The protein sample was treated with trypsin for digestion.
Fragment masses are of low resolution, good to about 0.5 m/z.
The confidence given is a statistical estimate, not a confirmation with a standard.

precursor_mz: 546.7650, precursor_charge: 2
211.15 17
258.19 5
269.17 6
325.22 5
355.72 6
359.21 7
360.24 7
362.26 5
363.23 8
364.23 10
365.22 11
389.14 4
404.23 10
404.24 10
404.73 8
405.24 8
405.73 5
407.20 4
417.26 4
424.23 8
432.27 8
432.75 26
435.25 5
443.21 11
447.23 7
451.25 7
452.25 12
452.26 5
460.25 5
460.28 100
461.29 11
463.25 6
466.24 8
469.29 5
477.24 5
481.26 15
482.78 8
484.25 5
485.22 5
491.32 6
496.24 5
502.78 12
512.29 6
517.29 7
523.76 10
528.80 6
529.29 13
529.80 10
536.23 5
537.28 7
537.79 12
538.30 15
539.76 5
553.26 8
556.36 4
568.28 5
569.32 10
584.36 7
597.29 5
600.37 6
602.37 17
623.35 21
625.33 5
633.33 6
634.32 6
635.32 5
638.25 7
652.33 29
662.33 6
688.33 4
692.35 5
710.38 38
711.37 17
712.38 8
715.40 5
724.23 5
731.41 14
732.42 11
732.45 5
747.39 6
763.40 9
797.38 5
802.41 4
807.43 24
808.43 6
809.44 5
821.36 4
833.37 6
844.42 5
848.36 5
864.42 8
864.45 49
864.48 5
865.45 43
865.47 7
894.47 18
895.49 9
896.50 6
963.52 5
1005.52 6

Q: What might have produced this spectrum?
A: EVGPSYPSEK
Certainty: almost certain, 99%
Competing matches: none in contention

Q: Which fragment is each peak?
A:
| m/z | ion |
|---|---|
| 363.23 | y3 +SEK |
| 460.28 | y4 +P |
| 623.35 | y5 +Y |
| 710.38 | y6 +S |
| 807.43 | y7 +P |
| 404.24 | y7(2+) |
| 864.45 | y8 +G |
| 432.75 | y8(2+) |
| 963.52 | y9 +V |
| 633.33 | b6 |
| 443.21 | y4-NH3 |
| 692.35 | y6-H2O |
| 211.15 | b2-H2O |
| 365.22 | b4-H2O |
| 452.25 | b5-H2O |
| 537.79 | p-H2O(2+) |
| 461.29 | y4 M+1 |
| 711.37 | y6 M+1 |
| 808.43 | y7 M+1 |

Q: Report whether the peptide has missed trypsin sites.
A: No missed cleavages.

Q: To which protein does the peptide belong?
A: Adenosine kinase (ADO1, P47143), residues 326 to 335.

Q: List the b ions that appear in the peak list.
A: b6.